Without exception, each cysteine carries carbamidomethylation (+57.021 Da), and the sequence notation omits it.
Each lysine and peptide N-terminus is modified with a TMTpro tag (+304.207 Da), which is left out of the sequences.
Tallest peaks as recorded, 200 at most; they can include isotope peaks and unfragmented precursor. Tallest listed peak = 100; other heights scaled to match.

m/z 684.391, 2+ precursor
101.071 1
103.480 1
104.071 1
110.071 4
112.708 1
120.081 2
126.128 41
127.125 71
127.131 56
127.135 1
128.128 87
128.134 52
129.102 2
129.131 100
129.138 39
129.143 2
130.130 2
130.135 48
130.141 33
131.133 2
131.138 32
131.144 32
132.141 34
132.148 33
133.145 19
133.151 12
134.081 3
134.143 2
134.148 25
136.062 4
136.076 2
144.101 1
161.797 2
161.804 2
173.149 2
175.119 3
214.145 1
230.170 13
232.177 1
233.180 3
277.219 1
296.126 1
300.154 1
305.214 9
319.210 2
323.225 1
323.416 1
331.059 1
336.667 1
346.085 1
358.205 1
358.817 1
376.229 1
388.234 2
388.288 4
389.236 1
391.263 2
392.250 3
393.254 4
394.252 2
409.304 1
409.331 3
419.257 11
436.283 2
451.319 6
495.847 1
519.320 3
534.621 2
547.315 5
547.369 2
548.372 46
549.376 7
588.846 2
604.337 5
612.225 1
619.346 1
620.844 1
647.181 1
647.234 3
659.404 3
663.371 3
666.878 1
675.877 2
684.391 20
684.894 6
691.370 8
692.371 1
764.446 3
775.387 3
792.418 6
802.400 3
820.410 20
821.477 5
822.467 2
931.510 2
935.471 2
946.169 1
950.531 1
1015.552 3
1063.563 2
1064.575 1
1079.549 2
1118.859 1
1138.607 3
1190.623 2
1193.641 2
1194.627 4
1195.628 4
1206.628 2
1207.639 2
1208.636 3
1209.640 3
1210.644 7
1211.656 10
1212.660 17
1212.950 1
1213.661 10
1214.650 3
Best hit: NQGSEPK - near certain, 99%
Intensity explained: 82% | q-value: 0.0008 | Source protein: Integrin alpha-6 (ITGA6, P23229) | Protein's organism: Homo sapiens | Order not shown by the fragments: none
Annotated peaks:
ion	m/z
immonium Q	101.071
tag reporter	126.128
tag reporter	127.125
tag reporter	127.131
tag reporter	127.135
tag reporter	128.128
tag reporter	128.134
tag reporter	129.131
tag reporter	129.138
tag reporter	129.143
tag reporter	130.130
tag reporter	130.135
tag reporter	130.141
tag reporter	131.133
tag reporter	131.138
tag reporter	131.144
tag reporter	132.141
tag reporter	132.148
tag reporter	133.145
tag reporter	133.151
tag reporter	134.143
tag reporter	134.148
tag ion	305.214
a1	391.263
b1	419.257
y1	451.319
a2	519.320
b2	547.315
y2	548.372
y2 isotope	549.376
b3	604.337
y3-H2O	659.404
a4	663.371
p-NH3(2+)	675.877
p(2+)	684.391
p(2+) isotope	684.894
b4	691.370
b4 isotope	692.371
y4	764.446
a5	792.418
b5-H2O	802.400
b5	820.410
y6-H2O	931.510

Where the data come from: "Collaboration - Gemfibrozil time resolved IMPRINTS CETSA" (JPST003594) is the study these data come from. Biological source: Homo sapiens. The sample: strain: PC3; fraction: 7. The peptides come from proteins digested with trypsin. The spectra come from Q Exactive, and fragmentation was by HCD.